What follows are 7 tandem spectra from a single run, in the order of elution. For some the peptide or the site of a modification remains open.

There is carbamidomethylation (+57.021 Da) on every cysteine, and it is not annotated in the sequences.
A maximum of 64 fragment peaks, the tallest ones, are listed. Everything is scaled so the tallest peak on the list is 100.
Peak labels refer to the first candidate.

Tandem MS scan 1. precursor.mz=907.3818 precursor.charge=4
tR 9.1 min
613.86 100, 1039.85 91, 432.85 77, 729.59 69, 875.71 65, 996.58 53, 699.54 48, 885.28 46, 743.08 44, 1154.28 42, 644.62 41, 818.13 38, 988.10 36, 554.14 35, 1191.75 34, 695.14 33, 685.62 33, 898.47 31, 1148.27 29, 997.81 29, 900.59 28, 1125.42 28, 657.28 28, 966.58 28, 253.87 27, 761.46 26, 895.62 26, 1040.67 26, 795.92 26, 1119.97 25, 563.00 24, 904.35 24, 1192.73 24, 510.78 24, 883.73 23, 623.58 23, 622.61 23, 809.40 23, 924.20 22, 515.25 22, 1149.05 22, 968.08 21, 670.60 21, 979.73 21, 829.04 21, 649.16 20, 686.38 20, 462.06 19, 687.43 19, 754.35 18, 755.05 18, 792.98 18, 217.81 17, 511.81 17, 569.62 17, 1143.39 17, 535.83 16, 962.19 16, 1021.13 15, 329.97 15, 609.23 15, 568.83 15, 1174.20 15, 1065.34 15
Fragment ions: 515.25 y4-NH3; 695.14 b14²⁺; 904.35 y8-H2O; 968.08 y20²⁺; 996.58 y21²⁺; 1039.85 y22²⁺; 1119.97 y23²⁺; 1125.42 b11-H2O or y35³⁺; 1143.39 b11; 1191.75 y25²⁺
First choice: RPHESSTSSSSTSGCSGSGSSMSSSASSGSSDTQKEK (confidence 0.90)
Calculated mass: 3625.4976 Da

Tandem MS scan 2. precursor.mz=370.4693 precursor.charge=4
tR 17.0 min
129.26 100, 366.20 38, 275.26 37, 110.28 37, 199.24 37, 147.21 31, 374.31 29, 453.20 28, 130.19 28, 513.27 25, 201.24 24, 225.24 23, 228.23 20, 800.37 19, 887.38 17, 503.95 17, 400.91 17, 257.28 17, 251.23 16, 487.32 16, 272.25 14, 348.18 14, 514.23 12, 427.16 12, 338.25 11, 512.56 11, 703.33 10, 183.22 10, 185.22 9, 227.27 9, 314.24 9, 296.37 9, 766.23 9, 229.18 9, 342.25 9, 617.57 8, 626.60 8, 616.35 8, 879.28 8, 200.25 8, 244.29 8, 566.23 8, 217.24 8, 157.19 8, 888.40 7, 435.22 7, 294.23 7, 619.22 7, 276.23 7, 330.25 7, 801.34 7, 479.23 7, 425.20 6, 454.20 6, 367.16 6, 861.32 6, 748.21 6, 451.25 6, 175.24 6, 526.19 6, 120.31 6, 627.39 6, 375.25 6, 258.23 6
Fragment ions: 110.28 imm H; 147.21 y1; 199.24 a2; 227.27 b2; 244.29 y4²⁺; 257.28 y2-H2O; 275.26 y2; 314.24 a3; 342.25 b3; 366.20 parent-H2O⁴⁺; 374.31 y3; 375.25 y3+i; 400.91 y7²⁺; 435.22 y8-H2O²⁺; 487.32 y4; 503.95 y9-H2O²⁺; 513.27 y9²⁺; 616.35 y5; 703.33 y6; 800.37 y7; 801.34 y7+i; 887.38 y8; 888.40 y8+i
First choice: IIDLHSPSEIVKK (confidence 0.99)
Calculated mass: 1477.8504 Da | Protein: Small ribosomal subunit protein uS10 (RpS20, P55828)

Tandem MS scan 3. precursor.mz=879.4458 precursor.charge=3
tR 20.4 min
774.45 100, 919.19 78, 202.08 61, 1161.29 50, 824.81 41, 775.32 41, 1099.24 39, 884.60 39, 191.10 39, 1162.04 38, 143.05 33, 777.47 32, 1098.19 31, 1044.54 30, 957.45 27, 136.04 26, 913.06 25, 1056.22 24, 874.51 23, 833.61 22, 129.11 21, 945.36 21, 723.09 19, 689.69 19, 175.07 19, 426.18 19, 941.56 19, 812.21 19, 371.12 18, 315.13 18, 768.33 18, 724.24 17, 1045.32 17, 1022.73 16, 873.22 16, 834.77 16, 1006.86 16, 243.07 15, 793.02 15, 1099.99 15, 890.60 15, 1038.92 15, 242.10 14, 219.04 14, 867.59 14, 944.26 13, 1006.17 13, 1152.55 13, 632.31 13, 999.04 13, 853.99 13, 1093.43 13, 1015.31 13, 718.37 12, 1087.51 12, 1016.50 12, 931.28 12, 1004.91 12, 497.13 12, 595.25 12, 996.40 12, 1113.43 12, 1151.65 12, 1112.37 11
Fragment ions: 175.07 y1; 243.07 b2; 371.12 b3; 426.18 y5-NH3; 689.69 b27³⁺; 718.37 b17-H2O²⁺; 884.60 y12; 913.06 y26²⁺; 941.56 y13; 1112.37 y16
First choice: ELQKGKGAAAAAAASGAAGGGGGGAGAGAPGGGR (confidence 0.60)

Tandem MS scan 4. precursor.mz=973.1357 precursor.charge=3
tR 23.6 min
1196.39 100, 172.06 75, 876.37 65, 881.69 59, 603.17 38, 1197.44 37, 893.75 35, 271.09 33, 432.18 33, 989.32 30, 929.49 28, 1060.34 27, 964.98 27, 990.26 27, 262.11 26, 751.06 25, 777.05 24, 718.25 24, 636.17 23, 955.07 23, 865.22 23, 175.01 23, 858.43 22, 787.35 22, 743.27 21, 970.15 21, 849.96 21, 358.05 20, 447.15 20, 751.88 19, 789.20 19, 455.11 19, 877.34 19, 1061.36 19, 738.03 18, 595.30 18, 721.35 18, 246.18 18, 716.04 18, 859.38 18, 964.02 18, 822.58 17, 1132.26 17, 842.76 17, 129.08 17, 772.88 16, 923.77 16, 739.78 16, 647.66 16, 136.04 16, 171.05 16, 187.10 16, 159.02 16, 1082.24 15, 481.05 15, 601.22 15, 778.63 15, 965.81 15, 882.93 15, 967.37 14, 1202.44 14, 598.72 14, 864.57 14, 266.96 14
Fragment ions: 171.05 b2; 175.01 y1; 262.11 y2; 358.05 y3-H2O; 447.15 y4; 601.22 b6; 603.17 y6; 718.25 y7; 787.35 y18²⁺ or b17²⁺; 789.20 y8; 858.43 b19²⁺; 876.37 y9; 877.34 y9+i; 881.69 y20²⁺; 893.75 b20²⁺; 929.49 b21²⁺; 964.98 b22²⁺; 967.37 parent-H2O³⁺; 989.32 y10; 1060.34 y11; 1061.36 y11+i; 1202.44 y13 or y27²⁺
First choice: AVMDPSAKPDGSSTSAAAAAAALSADGVANSR (confidence 0.99)
Calculated mass: 2916.3883 Da | Protein: Probable protein phosphatase CG10417 (CG10417, Q7K4Q5)

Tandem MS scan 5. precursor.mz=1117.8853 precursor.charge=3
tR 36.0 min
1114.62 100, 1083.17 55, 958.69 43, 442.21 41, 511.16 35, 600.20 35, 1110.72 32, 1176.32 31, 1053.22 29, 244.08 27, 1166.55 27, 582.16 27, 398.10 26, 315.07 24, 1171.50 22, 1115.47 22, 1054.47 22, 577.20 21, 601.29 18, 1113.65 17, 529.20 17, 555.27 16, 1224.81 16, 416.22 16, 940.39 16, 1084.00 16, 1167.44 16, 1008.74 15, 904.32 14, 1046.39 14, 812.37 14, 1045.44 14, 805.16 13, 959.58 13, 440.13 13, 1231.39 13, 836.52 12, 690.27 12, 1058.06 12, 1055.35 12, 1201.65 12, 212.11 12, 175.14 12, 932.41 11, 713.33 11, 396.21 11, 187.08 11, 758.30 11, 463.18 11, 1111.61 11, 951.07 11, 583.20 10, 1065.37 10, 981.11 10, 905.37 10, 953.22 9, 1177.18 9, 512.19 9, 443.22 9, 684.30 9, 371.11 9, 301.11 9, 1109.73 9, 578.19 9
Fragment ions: 175.14 y1; 187.08 b2; 244.08 b3; 315.07 b4; 398.10 b5-H2O; 416.22 b5; 442.21 y4; 443.22 y4+i; 511.16 b6-H2O; 512.19 b6-H2O+i; 529.20 b6; 555.27 y5; 600.20 b7; 601.29 b7+i; 684.30 y6; 713.33 b8; 812.37 y7; 940.39 y8; 981.11 y17²⁺; 1054.47 y18²⁺; 1083.17 y19²⁺; 1166.55 y10; 1167.44 y10+i; 1176.32 y20²⁺
First choice: DAGATLAICQWGFDDEANHLLLQQELPAVR (confidence 0.99)
Calculated mass: 3350.6354 Da

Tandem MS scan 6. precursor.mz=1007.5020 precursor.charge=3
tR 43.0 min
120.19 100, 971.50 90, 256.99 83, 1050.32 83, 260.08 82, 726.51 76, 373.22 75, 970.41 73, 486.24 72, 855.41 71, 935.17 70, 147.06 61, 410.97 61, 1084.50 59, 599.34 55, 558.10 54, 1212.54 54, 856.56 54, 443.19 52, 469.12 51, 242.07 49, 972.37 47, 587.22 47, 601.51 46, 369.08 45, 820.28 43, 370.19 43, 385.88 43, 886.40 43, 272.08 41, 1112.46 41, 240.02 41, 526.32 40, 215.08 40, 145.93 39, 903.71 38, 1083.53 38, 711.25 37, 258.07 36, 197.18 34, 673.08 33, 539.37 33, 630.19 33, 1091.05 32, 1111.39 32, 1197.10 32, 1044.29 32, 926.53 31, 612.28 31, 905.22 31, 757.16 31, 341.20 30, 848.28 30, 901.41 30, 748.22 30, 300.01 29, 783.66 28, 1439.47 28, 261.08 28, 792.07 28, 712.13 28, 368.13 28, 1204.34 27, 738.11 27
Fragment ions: 147.06 y1; 215.08 a2; 242.07 y2-H2O; 260.08 y2; 300.01 y5²⁺; 373.22 y3; 486.24 y4; 599.34 y5; 855.41 y8; 905.22 b15²⁺; 970.41 y9; 1044.29 b9-H2O; 1083.53 y10; 1112.46 b19²⁺; 1212.54 y11; 1439.47 b12
First choice: ELPGCQDYVDDFIQQEIDGQALLLLK (confidence 0.90)
Calculated mass: 3019.4849 Da

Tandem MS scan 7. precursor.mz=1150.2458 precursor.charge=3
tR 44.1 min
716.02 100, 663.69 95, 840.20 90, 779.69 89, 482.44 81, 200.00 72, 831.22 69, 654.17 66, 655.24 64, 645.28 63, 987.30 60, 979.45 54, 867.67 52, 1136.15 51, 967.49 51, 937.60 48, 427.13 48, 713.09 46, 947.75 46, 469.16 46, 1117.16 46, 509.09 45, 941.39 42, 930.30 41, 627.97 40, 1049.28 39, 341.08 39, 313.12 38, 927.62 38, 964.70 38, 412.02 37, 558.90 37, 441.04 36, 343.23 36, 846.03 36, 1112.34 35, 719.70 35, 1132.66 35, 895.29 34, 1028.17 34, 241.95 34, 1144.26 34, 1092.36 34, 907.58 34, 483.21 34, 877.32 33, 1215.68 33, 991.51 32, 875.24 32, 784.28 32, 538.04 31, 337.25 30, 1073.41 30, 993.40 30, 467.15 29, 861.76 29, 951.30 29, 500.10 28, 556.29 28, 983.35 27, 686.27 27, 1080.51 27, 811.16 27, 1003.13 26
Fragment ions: 200.00 b2; 313.12 b3; 469.16 b5; 645.28 y4; 654.17 b8; 831.22 y6; 875.24 b18²⁺; 930.30 y7; 967.49 b20²⁺; 987.30 y8; 993.40 b11; 1003.13 b21²⁺; 1144.26 parent-H2O³⁺
First choice: AQIVGGGAPEIEMALQLAALAQTVEGVDAYCFR (confidence 0.90)
Calculated mass: 3447.7167 Da | Protein: T-complex protein 1 subunit delta (CCT4, Q9VK69)

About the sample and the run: Species listed for the study: Drosophila melanogaster and Homo sapiens. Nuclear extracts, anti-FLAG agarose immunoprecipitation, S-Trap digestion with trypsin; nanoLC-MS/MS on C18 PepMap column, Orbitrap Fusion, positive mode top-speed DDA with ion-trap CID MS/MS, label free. Sample conditions: strain: S2. Digested with trypsin. The spectra were recorded on Orbitrap Fusion. Expect fragment mass errors of up to 0.5 m/z.